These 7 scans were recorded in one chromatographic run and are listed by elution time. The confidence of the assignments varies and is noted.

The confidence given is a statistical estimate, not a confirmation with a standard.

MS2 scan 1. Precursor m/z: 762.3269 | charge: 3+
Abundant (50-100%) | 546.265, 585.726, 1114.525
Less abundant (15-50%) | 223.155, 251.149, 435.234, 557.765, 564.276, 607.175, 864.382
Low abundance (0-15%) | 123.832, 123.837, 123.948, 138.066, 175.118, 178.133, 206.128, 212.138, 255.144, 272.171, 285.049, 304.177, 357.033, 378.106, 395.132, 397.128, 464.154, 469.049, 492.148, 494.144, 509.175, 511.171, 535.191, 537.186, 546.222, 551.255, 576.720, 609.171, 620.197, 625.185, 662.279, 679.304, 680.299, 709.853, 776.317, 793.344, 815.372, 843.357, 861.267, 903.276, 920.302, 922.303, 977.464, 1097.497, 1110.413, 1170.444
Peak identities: -
Best hit: no peptide assigned
Neutral mass: 2283.959 Da

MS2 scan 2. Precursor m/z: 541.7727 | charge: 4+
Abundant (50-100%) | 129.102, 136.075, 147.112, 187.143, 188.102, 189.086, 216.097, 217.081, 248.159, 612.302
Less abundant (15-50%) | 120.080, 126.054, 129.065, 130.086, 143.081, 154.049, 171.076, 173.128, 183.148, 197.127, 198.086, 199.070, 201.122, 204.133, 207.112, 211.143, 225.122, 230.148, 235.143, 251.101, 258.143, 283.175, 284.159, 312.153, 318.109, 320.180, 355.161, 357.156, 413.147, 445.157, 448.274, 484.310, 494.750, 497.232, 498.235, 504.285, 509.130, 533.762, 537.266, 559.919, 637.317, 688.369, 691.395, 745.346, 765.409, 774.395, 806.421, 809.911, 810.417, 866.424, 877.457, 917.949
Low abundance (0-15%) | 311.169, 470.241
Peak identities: -
Best hit: unknown
Neutral mass: 2163.062 Da

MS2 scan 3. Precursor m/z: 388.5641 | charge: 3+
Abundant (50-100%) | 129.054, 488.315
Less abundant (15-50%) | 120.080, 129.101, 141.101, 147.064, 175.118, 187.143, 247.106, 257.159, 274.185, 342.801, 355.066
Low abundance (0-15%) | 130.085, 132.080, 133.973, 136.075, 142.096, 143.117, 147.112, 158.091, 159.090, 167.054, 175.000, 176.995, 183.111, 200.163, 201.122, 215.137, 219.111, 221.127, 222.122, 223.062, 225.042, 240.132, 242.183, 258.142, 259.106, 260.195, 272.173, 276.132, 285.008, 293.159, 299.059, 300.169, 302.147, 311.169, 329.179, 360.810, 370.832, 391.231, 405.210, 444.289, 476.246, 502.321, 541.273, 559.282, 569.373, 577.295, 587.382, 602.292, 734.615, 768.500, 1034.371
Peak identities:
175.118,y1 +R
274.185,y2 +V
488.315,y4 +TL
587.382,y5 +V
258.142,b2 +EK
329.179,b3 +A
577.295,b5 +TF
158.091,y1-NH3
257.159,y2-NH3
569.373,y5-H2O
240.132,b2-H2O
311.169,b3-H2O
559.282,b5-H2O
120.080,immonium F
Best hit: EKATFVTLVR, probability 90%
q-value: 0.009
Protein: Alpha-1,2 mannosyltransferase KTR1 (KTR1, P27810)
Protein positions: 71-80
Neutral mass: 1162.670 Da

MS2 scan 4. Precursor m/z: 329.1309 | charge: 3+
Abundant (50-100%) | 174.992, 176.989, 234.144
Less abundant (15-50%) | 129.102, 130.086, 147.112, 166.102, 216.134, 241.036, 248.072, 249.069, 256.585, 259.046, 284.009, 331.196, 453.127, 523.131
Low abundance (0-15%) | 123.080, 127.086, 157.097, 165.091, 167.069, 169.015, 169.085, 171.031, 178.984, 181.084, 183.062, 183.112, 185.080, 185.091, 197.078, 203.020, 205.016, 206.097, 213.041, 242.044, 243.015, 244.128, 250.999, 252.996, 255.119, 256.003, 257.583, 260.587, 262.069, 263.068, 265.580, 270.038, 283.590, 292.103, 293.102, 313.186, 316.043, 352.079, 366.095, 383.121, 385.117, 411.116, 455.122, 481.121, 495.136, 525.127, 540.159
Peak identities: -
Best hit: no peptide assigned
Neutral mass: 984.371 Da

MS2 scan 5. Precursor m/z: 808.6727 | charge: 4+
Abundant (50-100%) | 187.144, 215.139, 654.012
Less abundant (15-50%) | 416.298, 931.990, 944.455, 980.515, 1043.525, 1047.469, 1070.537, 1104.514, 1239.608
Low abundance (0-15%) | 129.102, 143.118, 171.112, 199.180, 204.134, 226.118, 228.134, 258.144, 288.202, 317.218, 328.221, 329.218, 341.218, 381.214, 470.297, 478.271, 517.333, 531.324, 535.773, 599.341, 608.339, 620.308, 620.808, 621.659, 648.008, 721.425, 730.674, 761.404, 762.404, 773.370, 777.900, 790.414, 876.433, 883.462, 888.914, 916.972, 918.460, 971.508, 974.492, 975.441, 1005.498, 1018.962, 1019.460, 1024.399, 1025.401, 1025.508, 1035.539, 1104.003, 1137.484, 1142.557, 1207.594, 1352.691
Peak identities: -
Best hit: not identified
Neutral mass: 3230.662 Da

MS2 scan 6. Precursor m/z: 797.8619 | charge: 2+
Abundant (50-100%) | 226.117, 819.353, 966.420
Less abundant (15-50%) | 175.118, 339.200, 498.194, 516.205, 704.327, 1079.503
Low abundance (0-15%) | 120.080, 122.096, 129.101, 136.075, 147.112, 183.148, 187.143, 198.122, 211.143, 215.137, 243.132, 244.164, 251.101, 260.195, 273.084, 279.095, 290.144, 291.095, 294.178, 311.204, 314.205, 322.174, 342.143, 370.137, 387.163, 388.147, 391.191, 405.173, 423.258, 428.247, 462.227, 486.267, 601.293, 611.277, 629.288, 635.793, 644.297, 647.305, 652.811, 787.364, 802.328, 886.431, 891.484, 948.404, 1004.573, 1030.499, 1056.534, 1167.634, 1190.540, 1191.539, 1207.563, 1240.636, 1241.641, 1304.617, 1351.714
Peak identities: -
Best hit: unassigned
Neutral mass: 1593.709 Da

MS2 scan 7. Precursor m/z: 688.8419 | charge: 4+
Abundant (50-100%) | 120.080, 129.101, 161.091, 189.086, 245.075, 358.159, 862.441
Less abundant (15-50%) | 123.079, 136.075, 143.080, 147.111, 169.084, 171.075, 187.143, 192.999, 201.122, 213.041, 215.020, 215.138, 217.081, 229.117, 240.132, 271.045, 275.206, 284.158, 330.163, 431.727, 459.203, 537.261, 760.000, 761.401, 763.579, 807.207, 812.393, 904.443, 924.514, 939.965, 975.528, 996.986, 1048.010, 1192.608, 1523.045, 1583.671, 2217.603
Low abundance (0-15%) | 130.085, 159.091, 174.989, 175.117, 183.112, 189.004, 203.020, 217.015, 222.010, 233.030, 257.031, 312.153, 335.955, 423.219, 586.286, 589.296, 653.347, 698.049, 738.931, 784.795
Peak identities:
147.111,y1 +K
275.206,y2 +K
761.401,y6
862.441,y7 +T
431.727,y7^2
975.528,y8 +I
904.443,y15^2
939.965,y16^2 +A
996.986,y17^2 +N
189.086,b2 +ST
129.101,y1-H2O
130.085,y1-NH3
171.075,b2-H2O
284.158,b3-H2O
161.091,a2
312.153,internal TLD-H2O
330.163,internal TLD
358.159,internal LDE
459.203,internal TLDE
Best hit: STLDELTNAMEKDLSEITDEIEKK, probability 90%
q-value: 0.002
Protein: Outer spore wall assembly protein SHE10 (SHE10, P53075)
Protein positions: 383-406
Neutral mass: 2751.338 Da

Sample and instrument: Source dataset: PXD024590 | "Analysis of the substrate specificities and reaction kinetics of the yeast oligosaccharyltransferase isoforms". Sample from Saccharomyces cerevisiae. Recorded for this sample: strain: BY4742 derivative; material: purified oligosaccharyltransferase complex; genotype: OST3 complex only (ost6 deletion, OST3 overexpression, OST4-1D4 tag); extract: tryptic peptides, EndoH deglycosylated. The peptides come from proteins digested with trypsin. Recorded with HCD fragmentation (instrument: Q Exactive).